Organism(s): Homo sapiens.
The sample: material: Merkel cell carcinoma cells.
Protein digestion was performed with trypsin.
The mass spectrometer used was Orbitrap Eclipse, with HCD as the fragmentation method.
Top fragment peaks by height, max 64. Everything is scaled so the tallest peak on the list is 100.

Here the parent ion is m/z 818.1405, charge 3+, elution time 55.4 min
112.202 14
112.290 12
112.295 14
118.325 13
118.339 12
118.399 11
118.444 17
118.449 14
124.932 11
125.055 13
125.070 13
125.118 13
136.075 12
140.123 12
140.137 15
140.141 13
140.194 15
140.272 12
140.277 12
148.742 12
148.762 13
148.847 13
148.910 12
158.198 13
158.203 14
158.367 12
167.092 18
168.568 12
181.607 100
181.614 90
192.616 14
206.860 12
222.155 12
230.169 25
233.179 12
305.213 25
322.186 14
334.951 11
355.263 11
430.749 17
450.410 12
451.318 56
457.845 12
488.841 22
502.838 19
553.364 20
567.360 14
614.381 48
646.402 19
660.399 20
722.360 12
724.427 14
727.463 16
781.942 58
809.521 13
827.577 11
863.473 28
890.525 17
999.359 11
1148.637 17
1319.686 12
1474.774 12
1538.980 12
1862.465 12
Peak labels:
- y1, 451.32
- y2, 614.38
- y3, 727.46
- y4, 890.53
- y7, 1319.69
- b4 2+, 502.84
- b5 2+, 567.36
- b6 2+, 660.40
- b7 2+, 724.43
- b8 2+, 781.94
- b9 2+, 863.47
- Imm-Y, 136.08
- intact tag, 305.21
Best match: [+304.2071]-K[+304.2071]GPLEWQDYIYK[+304.2071]
Match confidence: 0.99
Formula: C98[13C]21H181N19[15N]6O29
Theoretical neutral mass: 2451.3984 Da
Matched intensity: 28%
Bonds covered: 8 of 11
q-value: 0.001
Protein match: Gem-associated protein 6 (GEMIN6, Q8WXD5)
Species: Homo sapiens
Measured neutral mass: 2451.400 Da
Order not shown by the fragments: K1-L4